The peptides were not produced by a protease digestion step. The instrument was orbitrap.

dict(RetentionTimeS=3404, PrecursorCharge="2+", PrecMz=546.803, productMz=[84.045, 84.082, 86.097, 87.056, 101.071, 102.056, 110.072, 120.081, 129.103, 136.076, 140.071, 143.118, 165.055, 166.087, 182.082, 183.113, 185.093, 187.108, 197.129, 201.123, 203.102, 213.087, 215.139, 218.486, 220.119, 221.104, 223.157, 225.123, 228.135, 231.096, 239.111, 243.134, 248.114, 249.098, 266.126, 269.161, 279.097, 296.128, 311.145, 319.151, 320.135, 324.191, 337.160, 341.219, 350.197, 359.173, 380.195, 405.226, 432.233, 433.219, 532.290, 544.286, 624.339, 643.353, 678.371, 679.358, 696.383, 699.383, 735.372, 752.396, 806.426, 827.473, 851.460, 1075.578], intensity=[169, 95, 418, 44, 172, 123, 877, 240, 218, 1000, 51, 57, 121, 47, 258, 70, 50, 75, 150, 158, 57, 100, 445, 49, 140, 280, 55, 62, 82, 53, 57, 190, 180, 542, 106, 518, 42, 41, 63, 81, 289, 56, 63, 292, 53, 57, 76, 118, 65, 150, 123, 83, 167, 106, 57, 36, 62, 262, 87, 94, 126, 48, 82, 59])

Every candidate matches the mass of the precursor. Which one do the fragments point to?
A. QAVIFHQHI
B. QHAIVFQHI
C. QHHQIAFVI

Answer: B

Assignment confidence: confident
Peaks accounted for: y2 = 269.161 | y4 = 544.286 | y5 = 643.353 | y7 = 827.473 | b2 = 266.126 | b3 = 337.160 | b6 = 696.383 | y3-NH3 = 380.195 | b2-H2O = 248.114 | b2-NH3 = 249.098 | b3-H2O = 319.151 | b3-NH3 = 320.135 | b4-H2O = 432.233 | b4-NH3 = 433.219 | b5-NH3 = 532.290 | b6-H2O = 678.371 | b6-NH3 = 679.358 | b7-H2O = 806.426 | a1 = 101.071 | imm. Q-NH3 = 84.045 | imm. L/I = 86.097 | imm. H = 110.072 | imm. F = 120.081